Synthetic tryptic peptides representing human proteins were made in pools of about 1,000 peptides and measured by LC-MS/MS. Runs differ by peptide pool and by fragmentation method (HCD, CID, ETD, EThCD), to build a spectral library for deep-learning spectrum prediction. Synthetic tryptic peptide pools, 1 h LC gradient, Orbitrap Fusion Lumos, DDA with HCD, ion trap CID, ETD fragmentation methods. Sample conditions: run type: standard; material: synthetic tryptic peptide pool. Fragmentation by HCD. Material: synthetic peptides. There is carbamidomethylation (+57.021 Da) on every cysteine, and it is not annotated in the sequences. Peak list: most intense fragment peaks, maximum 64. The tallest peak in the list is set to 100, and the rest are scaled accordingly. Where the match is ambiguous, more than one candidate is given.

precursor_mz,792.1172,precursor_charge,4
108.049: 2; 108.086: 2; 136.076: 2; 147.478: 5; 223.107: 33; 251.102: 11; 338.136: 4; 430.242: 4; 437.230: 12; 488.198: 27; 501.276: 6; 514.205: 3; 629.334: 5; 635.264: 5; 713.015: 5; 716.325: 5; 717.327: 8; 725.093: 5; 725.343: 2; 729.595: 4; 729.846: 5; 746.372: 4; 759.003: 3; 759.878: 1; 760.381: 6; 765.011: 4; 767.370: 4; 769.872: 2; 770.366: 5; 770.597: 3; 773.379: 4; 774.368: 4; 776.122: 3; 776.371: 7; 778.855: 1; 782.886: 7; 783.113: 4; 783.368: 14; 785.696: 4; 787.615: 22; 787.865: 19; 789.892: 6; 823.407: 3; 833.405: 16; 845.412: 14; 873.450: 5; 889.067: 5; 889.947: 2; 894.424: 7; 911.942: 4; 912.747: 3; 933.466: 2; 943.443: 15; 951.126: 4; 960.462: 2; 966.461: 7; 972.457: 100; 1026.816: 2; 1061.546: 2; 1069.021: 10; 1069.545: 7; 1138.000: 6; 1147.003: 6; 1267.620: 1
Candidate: SYSFM(ox)PHYPSSSLSSGHVHSTPFQAGTPR (confidence 0.99)
Theoretical neutral mass: 3164.4410 Da; Precursor error: -0.4 ppm; Share of listed intensity explained: 71%; Bond coverage: 17 of 28; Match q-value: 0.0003; Residues the ladder does not order: P6-H7, P9-S11, G16-H19, S20-T21, P22-F23, G26-R29
Peak annotations:
108.049: 2 (?); 108.086: 2 (?); 136.076: 2 (Y immonium); 147.478: 5 (?); 223.107: 33 (a2); 251.102: 11 (b2); 338.136: 4 (b3); 430.242: 4 (y4); 437.230: 12 (y8++); 488.198: 27 (?); 501.276: 6 (y5); 514.205: 3 (?); 629.334: 5 (y6); 635.264: 5 (?); 713.015: 5 (y21+++); 716.325: 5 (?); 717.327: 8 (?); 725.093: 5 (?); 725.343: 2 (?); 729.595: 4 (y27++++); 729.846: 5 (y27++++ isotope); 746.372: 4 (y14++); 759.003: 3 (?); 759.878: 1 (?); 760.381: 6 (?); 765.011: 4 (b21+++); 767.370: 4 (y22+++); 769.872: 2 (?); 770.366: 5 (y28++++); 770.597: 3 (?); 773.379: 4 (?); 774.368: 4 (?); 776.122: 3 (p-CH4SO++++); 776.371: 7 (p-CH4SO++++ isotope); 778.855: 1 (?); 782.886: 7 (?); 783.113: 4 (?); 783.368: 14 (?); 785.696: 4 (?); 787.615: 22 (p-H2O++++); 787.865: 19 (p-NH3++++); 789.892: 6 (y15++); 823.407: 3 (?); 833.405: 16 (y16++); 845.412: 14 (y24+++); 873.450: 5 (y8); 889.067: 5 (b24+++); 889.947: 2 (y17++); 894.424: 7 (y25+++); 911.942: 4 (?); 912.747: 3 (b25+++); 933.466: 2 (y18++); 943.443: 15 (y26+++); 951.126: 4 (?); 960.462: 2 (?); 966.461: 7 (?); 972.457: 100 (y27+++); 1026.816: 2 (y28+++); 1061.546: 2 (y10); 1069.021: 10 (y21++); 1069.545: 7 (?); 1138.000: 6 (b21-H2O++); 1147.003: 6 (b21++); 1267.620: 1 (y24++)